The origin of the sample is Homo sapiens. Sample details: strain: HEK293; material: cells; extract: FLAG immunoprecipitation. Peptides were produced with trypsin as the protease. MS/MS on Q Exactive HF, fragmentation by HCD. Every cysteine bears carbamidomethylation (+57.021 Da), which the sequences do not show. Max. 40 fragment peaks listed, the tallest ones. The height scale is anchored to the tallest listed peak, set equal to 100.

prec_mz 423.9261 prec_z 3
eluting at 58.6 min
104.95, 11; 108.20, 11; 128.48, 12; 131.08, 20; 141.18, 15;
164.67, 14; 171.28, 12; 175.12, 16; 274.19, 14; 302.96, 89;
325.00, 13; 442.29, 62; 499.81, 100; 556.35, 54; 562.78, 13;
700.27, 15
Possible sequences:
1. GTLDLQVIRVR (prob. 0.99)
Modified residues: none; Monoisotopic mass: 1268.7565 Da; Error: +0.0 ppm; From protein: Spindlin interactor and repressor of chromatin-binding protein (SPINDOC, Q9BUA3); Protein positions: 319-329; Stretches of unproven order: G1-T2, L5-R9
Explained peaks: a2 (131.08), y1 (175.12), y2 (274.19), y7^2 (442.29), y8^2 (499.81), y9^2 (556.35)